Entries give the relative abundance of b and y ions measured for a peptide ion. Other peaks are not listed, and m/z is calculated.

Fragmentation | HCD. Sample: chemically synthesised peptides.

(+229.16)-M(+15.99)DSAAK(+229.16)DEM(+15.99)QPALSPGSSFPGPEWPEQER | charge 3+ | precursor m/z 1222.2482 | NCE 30
175.119 : 0.08 = y1+
432.220 : 0.08 = y3+
492.233 : 0.15 = b2+
597.315 : 0.31 = b7++
612.786 : 0.15 = y10++
658.315 : 0.46 = y5+
686.320 : 0.08 = y11++
799.384 : 0.31 = b10++
844.395 : 0.23 = y6+
850.389 : 0.23 = y15++
883.429 : 0.23 = b12++
893.905 : 0.08 = y16++
939.971 : 0.38 = b13++
983.487 : 0.54 = b14++
1034.492 : 0.15 = y19++
1070.490 : 0.15 = y8+
1127.512 : 0.08 = y9+
1147.556 : 0.15 = b18++
1221.090 : 0.23 = b19++
1224.564 : 1.00 = y10+
1371.633 : 0.15 = y11+
1458.665 : 0.08 = y12+
1699.771 : 0.38 = y15+
1786.803 : 0.15 = y16+

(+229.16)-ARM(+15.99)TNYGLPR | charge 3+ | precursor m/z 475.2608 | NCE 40
136.589 : 0.03 = y2++
175.119 : 0.81 = y1+
229.158 : 0.32 = b2++
272.172 : 0.70 = y2+
301.207 : 0.29 = b1+
303.174 : 0.04 = y5++
385.256 : 0.16 = y3+
410.221 : 0.08 = b5++
410.719 : 0.03 = y7++
442.277 : 1.00 = y4+
457.308 : 0.04 = b2+
491.753 : 0.03 = b6++
520.263 : 0.09 = b7++
576.805 : 0.01 = b8++
605.341 : 0.48 = y5+
719.383 : 0.67 = y6+
820.431 : 0.28 = y7+

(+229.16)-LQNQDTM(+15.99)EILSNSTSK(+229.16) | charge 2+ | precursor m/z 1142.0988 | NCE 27
343.254 : 0.53 = b1+
376.276 : 0.44 = y1+
463.308 : 0.39 = y2+
471.313 : 0.47 = b2+
564.355 : 0.22 = y3+
585.356 : 0.34 = b3+
651.387 : 0.40 = y4+
713.414 : 0.27 = b4+
765.430 : 0.31 = y5+
828.441 : 1.00 = b5+
852.462 : 0.70 = y6+
929.489 : 0.11 = b6+
965.547 : 0.54 = y7+
1078.631 : 0.29 = y8+
1205.567 : 0.11 = b8+
1207.673 : 0.14 = y9+
1318.651 : 0.09 = b9+
1354.708 : 0.08 = y10+
1431.735 : 0.13 = b10+
1455.756 : 0.18 = y11+

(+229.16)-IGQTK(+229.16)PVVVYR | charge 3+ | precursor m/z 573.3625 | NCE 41
175.119 : 0.99 = y1+
338.182 : 0.16 = y2+
343.254 : 0.30 = b1+
400.276 : 0.16 = b2+
437.251 : 0.12 = y3+
493.824 : 1.00 = b5++
528.334 : 0.26 = b3+
536.319 : 0.12 = y4+
542.350 : 0.09 = b6++
545.353 : 0.07 = y7++
591.884 : 0.85 = b7++
595.877 : 0.08 = y8++
629.382 : 0.17 = b4+
635.388 : 0.06 = y5+
641.418 : 0.56 = b8++
659.906 : 0.05 = y9++
688.417 : 0.47 = y10++
690.953 : 0.18 = b9++
732.440 : 0.67 = y6+
772.484 : 0.13 = b10++
1089.698 : 0.04 = y7+
1190.746 : 0.05 = y8+
1375.826 : 0.03 = y10+

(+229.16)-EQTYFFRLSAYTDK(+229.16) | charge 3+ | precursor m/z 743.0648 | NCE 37
359.213 : 0.29 = b1+
376.276 : 1.00 = y1+
487.271 : 0.17 = b2+
491.303 : 0.16 = y2+
588.319 : 0.20 = b3+
591.838 : 0.04 = y8++
592.350 : 0.30 = y3+
601.314 : 0.23 = b7++
657.856 : 0.03 = b8++
665.372 : 0.05 = y9++
701.372 : 0.04 = b9++
736.890 : 0.03 = b10++
738.906 : 0.04 = y10++
751.382 : 0.32 = b4+
755.414 : 0.23 = y4+
818.422 : 0.03 = b11++
820.438 : 0.06 = y11++
826.451 : 0.12 = y5+
868.946 : 0.02 = b12++
870.962 : 0.05 = y12++
898.451 : 0.27 = b5+
913.483 : 0.18 = y6+
926.459 : 0.43 = b13++
934.991 : 0.13 = y13++
1026.567 : 0.19 = y7+
1045.519 : 0.06 = b6+
1329.736 : 0.02 = y9+

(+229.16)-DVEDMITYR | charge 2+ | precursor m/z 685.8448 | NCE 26
175.119 : 0.39 = y1+
345.197 : 0.17 = b1+
444.266 : 0.08 = b2+
573.308 : 0.10 = b3+
683.354 : 0.77 = y5+
688.335 : 1.00 = b4+
798.381 : 0.11 = y6+
819.376 : 0.25 = b5+
927.424 : 0.08 = y7+
932.460 : 0.24 = b6+
1026.492 : 0.20 = y8+
1033.507 : 0.15 = b7+
1196.571 : 0.11 = b8+

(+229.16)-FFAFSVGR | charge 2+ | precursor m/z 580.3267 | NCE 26
175.119 : 0.76 = y1+
377.239 : 0.85 = b1+
524.307 : 0.37 = b2+
565.309 : 0.33 = y5+
595.344 : 0.40 = b3+
636.346 : 0.38 = y6+
742.413 : 0.51 = b4+
783.415 : 1.00 = y7+
829.445 : 0.72 = b5+
928.513 : 0.62 = b6+
985.534 : 0.72 = b7+

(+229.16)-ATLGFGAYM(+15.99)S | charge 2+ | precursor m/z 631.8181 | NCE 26
253.085 : 0.25 = y2+
301.207 : 0.01 = b1+
402.255 : 0.02 = b2+
416.149 : 0.11 = y3+
515.339 : 0.05 = b3+
572.361 : 0.08 = b4+
719.429 : 0.14 = b5+
776.450 : 0.28 = b6+
847.488 : 1.00 = b7+
1010.551 : 0.54 = b8+

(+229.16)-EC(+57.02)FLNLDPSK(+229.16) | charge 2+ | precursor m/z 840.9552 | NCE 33
359.213 : 0.10 = b1+
376.276 : 0.12 = y1+
463.308 : 0.03 = y2+
519.243 : 0.08 = b2+
560.361 : 1.00 = y3+
666.312 : 0.10 = b3+
675.387 : 0.07 = y4+
779.396 : 0.09 = b4+
788.472 : 0.03 = y5+
893.439 : 0.11 = b5+
902.514 : 0.06 = y6+
1006.523 : 0.06 = b6+
1015.599 : 0.02 = y7+
1121.550 : 0.37 = b7+
1162.667 : 0.01 = y8+
1322.698 : 0.02 = y9+

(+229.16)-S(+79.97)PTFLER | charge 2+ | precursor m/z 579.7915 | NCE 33
175.119 : 0.95 = y1+
304.162 : 0.08 = y2+
397.169 : 0.77 = b1+
417.246 : 0.13 = y3+
564.314 : 0.14 = y4+
665.362 : 0.05 = y5+
742.337 : 0.04 = b4+
762.414 : 1.00 = y6+
855.422 : 0.09 = b5+
984.464 : 0.09 = b6+